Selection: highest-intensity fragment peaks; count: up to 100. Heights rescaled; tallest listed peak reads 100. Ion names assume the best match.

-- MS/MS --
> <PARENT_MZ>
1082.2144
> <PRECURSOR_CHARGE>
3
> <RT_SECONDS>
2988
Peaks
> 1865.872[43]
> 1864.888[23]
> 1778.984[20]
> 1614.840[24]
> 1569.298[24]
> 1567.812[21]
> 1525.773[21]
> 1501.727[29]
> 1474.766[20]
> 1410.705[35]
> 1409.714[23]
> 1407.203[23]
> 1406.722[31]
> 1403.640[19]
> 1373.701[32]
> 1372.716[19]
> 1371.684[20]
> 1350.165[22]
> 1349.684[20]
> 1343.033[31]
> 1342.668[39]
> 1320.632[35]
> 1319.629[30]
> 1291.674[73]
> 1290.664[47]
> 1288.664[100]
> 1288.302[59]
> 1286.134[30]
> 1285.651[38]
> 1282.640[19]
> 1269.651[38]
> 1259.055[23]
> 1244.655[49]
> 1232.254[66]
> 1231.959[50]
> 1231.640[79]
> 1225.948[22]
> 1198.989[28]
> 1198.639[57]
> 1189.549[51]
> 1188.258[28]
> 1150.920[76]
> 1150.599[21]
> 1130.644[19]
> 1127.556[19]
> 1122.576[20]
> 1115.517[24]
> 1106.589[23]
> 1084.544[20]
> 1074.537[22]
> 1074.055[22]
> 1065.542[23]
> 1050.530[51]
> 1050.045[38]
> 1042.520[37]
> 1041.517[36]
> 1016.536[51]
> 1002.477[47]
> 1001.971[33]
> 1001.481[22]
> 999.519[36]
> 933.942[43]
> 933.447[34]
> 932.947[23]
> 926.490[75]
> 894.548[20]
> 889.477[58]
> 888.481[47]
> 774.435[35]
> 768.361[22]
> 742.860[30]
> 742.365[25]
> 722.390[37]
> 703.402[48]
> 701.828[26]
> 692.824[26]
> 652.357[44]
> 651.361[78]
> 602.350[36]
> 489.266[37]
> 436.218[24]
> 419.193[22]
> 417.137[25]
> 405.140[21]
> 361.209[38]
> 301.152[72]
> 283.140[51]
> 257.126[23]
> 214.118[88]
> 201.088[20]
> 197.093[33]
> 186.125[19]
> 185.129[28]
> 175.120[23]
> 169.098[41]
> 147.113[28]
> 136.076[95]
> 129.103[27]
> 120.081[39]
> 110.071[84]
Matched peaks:
imm. H	110.071
y1-H2O	129.103
imm. Y	136.076
y1	147.113
b2	185.129
y3	361.209
y4	489.266
y5	602.350
b12-H2O^2	692.824
b12^2	701.828
y6	703.402
b13-H2O^2	742.365
b13-H2O^2 M+1	742.860
b7	768.361
y7	774.435
y8	888.481
y9-NH3	999.519
y9	1016.536
y19^2	1065.542
b10	1115.517
y11	1244.655
y12	1373.701
b13	1501.727
Assignment: ALYPEGHPYSWTVIGSLEDLQNATLQDVK, 99%
Modifications: none | Elemental formula: C147H222N36O47 | Theoretical neutral mass: 3243.6088 Da | Precursor mass error: +3.9 ppm | Share of listed intensity explained: 24% | Bonds covered: 15 of 28 | Measured neutral mass: 3243.621 Da

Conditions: Organisms in this study: Cellulophaga lytica and Pseudosulfitobacter pseudonitzschiae. Recorded for this sample: material: cells from agar colonies; medium: RMAR agar (1.2% agar). Peptides were produced with trypsin as the protease. Instrument: Orbitrap Exploris 480 (fragmentation by HCD).